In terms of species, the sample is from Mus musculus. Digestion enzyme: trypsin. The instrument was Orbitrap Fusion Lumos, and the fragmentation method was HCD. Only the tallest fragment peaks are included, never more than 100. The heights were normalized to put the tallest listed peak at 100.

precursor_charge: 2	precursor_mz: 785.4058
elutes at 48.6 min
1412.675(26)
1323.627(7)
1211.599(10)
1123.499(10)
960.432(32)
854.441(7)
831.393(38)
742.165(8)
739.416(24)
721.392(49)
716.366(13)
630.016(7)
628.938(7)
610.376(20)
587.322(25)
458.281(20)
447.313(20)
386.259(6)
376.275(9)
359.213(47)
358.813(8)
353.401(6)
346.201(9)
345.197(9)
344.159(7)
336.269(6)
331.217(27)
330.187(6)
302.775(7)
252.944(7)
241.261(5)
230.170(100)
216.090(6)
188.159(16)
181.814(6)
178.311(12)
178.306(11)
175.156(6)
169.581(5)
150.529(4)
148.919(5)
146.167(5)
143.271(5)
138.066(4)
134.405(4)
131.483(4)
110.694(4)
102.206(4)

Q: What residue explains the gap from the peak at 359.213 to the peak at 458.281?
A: Taking the difference yields 99.068, in agreement with valine (V), residue mass 99.068.

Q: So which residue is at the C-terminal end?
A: Residue: alanine (A).

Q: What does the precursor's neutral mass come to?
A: 1568.797 Da, calculated as (m/z − 1.00728) × 2.

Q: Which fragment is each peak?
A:
447.313	y2 +K(+229.16)A
610.376	y3 +Y
739.416	y4 +E
854.441	y5 +D
1211.599	y8 +VEE
359.213	b1 +(+229.16)-E
458.281	b2 +V
587.322	b3 +E
716.366	b4 +E
831.393	b5 +D
960.432	b6 +E
1123.499	b7 +Y
331.217	a1
230.170	intact tag

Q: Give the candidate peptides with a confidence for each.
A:
- (+229.16)-EVEEDEYK(+229.16)A (confidence 0.99)

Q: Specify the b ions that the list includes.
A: b1, b2, b3, b4, b5, b6 and b7.

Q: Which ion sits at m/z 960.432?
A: It is b6 at m/z 960.432: the first 6 residues (EVEEDE), charge 1+.